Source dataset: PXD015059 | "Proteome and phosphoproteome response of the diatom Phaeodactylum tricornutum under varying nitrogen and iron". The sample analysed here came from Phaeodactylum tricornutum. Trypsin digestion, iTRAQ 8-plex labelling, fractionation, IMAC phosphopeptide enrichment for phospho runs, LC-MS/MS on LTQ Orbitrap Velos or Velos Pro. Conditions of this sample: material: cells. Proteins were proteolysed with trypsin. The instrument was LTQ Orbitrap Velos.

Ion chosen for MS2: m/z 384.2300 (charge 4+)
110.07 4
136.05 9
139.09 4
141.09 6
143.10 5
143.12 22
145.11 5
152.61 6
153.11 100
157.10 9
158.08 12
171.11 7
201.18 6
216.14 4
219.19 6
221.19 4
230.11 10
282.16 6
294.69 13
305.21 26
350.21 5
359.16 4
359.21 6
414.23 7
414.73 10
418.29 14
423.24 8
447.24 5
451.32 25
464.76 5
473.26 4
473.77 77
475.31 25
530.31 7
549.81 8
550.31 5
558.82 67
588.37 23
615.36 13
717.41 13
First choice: (+304.21)-LGITQEHK(+304.21)
ID confidence: 0.90
Molecular formula: C54[13C]14H116N18[15N]2O19
Calculated mass: 1532.9136 Da
Precursor mass error: -14.8 ppm
Intensity explained: 66%
Cleavages seen: 7 of 7
From protein: Small ribosomal subunit protein uS3c (rps3, A0T0I5)
Species: Phaeodactylum tricornutum
Residues whose order the peaks leave open: none
Peak annotations: 451.32 -> y1; 588.37 -> y2; 294.69 -> y2 2+; 717.41 -> y3; 359.21 -> y3 2+; 423.24 -> y4 2+; 473.77 -> y5 2+; 530.31 -> y6 2+; 558.82 -> y7 2+; 418.29 -> b1; 475.31 -> b2; 350.21 -> y3-H2O 2+; 414.23 -> y4-H2O 2+; 414.73 -> y4-NH3 2+; 464.76 -> y5-H2O 2+; 549.81 -> y7-H2O 2+; 550.31 -> y7-NH3 2+; 143.12 -> internal-GI-CO; 171.11 -> internal-GI; 230.11 -> internal-TQ; 359.16 -> internal-TQE; 110.07 -> immonium H; 305.21 -> intact tag